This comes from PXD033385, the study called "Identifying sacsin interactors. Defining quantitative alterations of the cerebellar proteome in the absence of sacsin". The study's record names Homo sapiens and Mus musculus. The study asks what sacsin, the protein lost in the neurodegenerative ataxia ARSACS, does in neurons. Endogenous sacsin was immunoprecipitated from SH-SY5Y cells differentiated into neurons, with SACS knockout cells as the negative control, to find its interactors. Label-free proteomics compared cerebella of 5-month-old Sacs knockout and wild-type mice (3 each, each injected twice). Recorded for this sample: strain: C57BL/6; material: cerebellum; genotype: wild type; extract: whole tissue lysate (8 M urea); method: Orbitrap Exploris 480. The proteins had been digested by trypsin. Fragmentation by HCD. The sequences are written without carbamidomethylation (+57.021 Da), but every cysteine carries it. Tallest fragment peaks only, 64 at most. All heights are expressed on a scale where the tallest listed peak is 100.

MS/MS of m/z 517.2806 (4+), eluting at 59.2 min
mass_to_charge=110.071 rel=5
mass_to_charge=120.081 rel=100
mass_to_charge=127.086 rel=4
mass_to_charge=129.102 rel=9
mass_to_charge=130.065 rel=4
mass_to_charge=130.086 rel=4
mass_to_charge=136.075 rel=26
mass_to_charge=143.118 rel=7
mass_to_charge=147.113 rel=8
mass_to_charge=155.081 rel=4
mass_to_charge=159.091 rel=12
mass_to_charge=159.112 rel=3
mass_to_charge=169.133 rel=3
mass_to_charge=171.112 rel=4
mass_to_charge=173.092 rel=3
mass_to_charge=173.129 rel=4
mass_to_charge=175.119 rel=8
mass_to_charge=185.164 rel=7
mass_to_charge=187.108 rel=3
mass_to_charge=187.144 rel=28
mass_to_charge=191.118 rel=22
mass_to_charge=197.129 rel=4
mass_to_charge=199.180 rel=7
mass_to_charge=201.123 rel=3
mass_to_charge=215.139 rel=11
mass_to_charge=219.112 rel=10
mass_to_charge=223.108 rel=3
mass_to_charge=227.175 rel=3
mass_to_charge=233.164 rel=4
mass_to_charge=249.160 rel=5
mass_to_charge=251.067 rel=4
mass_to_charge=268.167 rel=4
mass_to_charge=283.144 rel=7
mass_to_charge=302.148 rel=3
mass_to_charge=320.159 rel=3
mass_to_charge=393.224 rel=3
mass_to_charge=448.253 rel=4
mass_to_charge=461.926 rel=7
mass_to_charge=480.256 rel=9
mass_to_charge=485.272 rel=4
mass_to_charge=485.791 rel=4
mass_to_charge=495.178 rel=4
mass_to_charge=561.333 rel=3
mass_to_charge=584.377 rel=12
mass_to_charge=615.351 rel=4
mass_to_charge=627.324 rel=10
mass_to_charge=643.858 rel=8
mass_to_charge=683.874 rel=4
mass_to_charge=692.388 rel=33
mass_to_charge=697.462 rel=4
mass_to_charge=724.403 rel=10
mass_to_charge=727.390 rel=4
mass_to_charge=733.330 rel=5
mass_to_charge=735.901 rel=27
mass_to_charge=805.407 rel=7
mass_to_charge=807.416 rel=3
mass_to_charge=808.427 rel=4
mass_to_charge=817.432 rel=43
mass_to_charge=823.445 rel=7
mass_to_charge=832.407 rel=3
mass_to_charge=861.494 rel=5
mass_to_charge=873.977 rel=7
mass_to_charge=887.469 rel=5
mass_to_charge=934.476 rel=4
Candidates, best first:
#1 FATLYSPGHRIPVFSAFR (confident)
Mods: none
Explained intensity: 69%
Cleavages seen: 12 of 17
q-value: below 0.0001
Taxon: Mus musculus
Peaks accounted for:
* 120.081 = F immonium
* 817.432 = y14++
* 692.388 = y12++
* 187.144 = int(TL-CO)
* 735.901 = y13++
* 136.075 = Y immonium
* 191.118 = a2
* 215.139 = int(TL)
* 219.112 = b2
* 627.324 = y5
* 480.256 = y4
* 175.119 = y1
* 643.858 = y11++
* 823.445 = y7
* 873.977 = y15++
* 461.926 = y12+++
* 110.071 = H immonium
* 808.427 = y14-H2O++
* 155.081 = int(PG)
* 197.129 = int(PV)
* 615.351 = y10++
* 683.874 = y12-NH3++
* 727.390 = y13-NH3++
* 127.086 = int(PG-CO)
* 173.092 = int(AT)
* 169.133 = int(PV-CO)
* 302.148 = b3-H2O
* 393.224 = y3
* 320.159 = b3